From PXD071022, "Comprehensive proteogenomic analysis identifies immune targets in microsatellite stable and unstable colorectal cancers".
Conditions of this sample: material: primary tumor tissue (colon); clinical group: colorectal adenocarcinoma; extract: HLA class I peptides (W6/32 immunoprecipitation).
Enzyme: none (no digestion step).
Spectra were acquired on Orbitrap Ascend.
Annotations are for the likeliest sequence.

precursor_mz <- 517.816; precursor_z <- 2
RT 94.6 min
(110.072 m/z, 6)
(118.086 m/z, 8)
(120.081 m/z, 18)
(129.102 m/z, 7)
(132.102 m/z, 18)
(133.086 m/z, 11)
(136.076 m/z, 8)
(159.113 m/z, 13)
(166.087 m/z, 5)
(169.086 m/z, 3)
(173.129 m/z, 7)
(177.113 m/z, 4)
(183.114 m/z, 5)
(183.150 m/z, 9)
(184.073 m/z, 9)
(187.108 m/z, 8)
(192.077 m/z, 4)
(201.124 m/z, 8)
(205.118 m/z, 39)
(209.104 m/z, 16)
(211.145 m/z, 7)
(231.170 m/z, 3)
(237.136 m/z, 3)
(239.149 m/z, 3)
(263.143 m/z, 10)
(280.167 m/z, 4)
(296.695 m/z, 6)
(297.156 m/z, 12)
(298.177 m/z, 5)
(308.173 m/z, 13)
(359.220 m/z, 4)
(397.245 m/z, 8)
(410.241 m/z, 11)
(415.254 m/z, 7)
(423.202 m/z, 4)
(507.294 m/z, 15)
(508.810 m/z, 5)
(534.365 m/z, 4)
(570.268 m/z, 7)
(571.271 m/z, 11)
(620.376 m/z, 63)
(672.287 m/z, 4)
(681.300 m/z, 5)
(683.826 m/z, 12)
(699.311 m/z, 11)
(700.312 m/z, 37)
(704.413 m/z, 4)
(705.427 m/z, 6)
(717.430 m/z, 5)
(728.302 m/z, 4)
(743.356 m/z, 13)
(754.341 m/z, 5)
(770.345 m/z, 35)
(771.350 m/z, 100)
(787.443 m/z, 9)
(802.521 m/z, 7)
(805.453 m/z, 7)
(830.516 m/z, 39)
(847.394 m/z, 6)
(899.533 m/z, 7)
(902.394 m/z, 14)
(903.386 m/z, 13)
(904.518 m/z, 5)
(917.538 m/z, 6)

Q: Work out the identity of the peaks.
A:
m/z 118.086: y(1) +V
m/z 205.118: y(2) +S
m/z 415.254: y(4) +PL
m/z 211.145: b(2) +LP
m/z 410.241: b(4) +AQ
m/z 507.294: b(5) +P
m/z 620.376: b(6) +L
m/z 717.430: b(7) +P
m/z 830.516: b(8) +L
m/z 917.538: b(9) +S
m/z 187.108: y(2)-H2O
m/z 397.245: y(4)-H2O
m/z 904.518: y(9)-NH3
m/z 899.533: b(9)-H2O
m/z 183.150: a(2)
m/z 802.521: a(8)
m/z 508.810: prec-H2O²⁺
m/z 280.167: internal PLS-H2O
m/z 297.156: internal PAQ
m/z 298.177: internal PLS

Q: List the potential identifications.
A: LPAQPLPLSV (high)
Looks chimeric with: AHVDFEAML/2 at m/z 516.75, with y(1) 132.102, b(2) 209.104, y(2) 263.143, b(3) 308.173, b(4) 423.202, b(5) 570.268, b(6) 699.311, b(7) 770.345